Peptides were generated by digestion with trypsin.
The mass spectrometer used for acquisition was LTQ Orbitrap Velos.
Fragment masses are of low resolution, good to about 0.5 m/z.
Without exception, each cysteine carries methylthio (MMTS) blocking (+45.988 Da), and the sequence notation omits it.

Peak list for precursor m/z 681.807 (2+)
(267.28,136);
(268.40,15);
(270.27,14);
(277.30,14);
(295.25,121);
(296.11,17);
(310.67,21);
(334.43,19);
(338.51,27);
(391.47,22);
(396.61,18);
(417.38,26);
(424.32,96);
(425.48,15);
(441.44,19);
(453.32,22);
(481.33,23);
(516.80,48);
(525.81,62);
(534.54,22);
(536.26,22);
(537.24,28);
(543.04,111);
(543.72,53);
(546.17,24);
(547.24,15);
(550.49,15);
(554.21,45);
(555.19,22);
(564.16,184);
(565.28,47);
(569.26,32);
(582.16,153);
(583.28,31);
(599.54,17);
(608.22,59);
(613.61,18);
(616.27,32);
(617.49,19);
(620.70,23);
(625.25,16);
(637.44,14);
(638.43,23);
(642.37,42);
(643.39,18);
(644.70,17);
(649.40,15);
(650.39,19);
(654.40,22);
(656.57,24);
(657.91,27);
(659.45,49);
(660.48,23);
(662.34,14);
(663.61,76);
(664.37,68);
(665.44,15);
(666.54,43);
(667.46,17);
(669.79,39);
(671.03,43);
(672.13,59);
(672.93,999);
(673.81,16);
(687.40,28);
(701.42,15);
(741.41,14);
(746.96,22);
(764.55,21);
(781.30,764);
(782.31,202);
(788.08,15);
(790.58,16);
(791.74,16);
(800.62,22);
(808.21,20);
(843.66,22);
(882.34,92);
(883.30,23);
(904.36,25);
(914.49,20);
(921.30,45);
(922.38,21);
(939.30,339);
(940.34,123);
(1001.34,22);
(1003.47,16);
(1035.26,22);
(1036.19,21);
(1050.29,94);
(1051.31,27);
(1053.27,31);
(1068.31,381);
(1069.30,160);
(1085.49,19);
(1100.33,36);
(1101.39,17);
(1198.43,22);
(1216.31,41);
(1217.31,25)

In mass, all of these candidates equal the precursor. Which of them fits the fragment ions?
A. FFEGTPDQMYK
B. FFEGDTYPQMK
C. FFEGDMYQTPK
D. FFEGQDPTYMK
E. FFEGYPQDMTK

Which one? A, FFEGTPDQMYK. Matched b and y ions per candidate: 17 for A, 12 for B, 10 for C, 12 for D and 12 for E.

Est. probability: 99%
Fragment ions: 267.28 -> a2, 295.25 -> b2, 424.32 -> b3, 425.48 -> b3 M+1, 481.33 -> b4, 564.16 -> b5-H2O, 565.28 -> b5-H2O M+1, 569.26 -> y4, 582.16 -> b5, 583.28 -> b5 M+1, 672.93 -> precursor-H2O^2, 781.30 -> y6, 782.31 -> y6 M+1, 882.34 -> y7, 883.30 -> y7 M+1, 904.36 -> b8-H2O, 921.30 -> y8-H2O, 939.30 -> y8, 940.34 -> y8 M+1, 1050.29 -> y9-H2O, 1053.27 -> b9, 1068.31 -> y9, 1069.30 -> y9 M+1, 1216.31 -> b10, 1217.31 -> b10 M+1